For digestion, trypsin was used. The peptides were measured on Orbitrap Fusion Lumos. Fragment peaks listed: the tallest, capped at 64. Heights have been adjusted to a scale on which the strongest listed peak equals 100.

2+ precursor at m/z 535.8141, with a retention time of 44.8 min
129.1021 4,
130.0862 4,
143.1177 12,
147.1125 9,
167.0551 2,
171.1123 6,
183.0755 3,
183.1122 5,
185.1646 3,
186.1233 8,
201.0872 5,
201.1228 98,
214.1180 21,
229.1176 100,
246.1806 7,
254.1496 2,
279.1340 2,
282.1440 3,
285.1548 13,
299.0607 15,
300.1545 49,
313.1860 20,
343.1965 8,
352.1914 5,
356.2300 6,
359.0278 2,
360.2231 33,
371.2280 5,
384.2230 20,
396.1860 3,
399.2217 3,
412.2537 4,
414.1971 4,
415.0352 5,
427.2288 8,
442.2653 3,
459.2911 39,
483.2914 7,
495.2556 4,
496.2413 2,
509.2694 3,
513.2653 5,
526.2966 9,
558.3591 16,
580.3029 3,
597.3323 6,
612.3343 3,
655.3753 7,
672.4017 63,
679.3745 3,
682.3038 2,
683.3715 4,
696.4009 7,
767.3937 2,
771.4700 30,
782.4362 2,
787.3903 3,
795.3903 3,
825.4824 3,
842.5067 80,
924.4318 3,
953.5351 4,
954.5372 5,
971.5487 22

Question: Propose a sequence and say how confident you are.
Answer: VEAVNVVNVK
Probability: 99%

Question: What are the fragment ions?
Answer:
ion	m/z
y1	147.1125
y2	246.1806
y3	360.2231
y4	459.2911
y5	558.3591
y6	672.4017
y7	771.4700
y8	842.5067
y9	971.5487
b2	229.1176
b3	300.1545
b4	399.2217
b5	513.2653
b6	612.3343
y1-H2O	129.1021
y1-NH3	130.0862
y3-NH3	343.1965
y4-NH3	442.2653
y6-NH3	655.3753
y8-NH3	825.4824
y9-H2O	953.5351
b3-H2O	282.1440
b5-H2O	495.2556
b5-NH3	496.2413
a2	201.1228
a4	371.2280
int AV-CO	143.1177
int AV	171.1123
int EA-H2O	183.0755
int VN-CO	186.1233
int EA	201.0872
int VN	214.1180
int AVN	285.1548
int VNV	313.1860
int AVNV	384.2230
int VNVV	412.2537
int EAVN	414.1971
int NVVN	427.2288

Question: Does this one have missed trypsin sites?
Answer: Missed cleavages: none.

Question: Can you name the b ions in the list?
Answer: b2, b3, b4, b5 and b6.

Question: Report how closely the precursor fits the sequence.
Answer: The theoretical value, m/z 535.8139, yields a relative error of +0.5 ppm.